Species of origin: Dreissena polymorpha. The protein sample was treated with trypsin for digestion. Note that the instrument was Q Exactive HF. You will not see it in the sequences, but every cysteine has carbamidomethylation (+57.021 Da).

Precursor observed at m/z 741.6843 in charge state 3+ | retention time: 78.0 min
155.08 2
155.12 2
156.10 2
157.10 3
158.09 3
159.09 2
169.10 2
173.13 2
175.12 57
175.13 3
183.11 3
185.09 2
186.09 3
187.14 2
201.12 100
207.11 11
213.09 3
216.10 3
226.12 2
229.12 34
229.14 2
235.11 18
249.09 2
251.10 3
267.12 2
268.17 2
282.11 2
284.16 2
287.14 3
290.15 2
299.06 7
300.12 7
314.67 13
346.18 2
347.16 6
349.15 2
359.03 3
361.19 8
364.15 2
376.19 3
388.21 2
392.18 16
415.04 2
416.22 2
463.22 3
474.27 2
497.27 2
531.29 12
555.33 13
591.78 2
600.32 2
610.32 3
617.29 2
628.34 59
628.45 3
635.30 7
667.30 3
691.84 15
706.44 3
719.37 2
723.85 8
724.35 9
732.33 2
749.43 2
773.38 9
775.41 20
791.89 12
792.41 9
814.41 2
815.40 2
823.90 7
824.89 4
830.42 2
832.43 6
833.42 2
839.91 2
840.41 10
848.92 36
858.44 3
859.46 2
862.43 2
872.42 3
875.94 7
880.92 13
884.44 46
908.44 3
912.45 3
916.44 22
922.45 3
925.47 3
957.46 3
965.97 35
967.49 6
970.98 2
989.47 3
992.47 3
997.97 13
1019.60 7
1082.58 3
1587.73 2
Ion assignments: nothing assigned
Peptide: unassigned
Observed mass: 2222.031 Da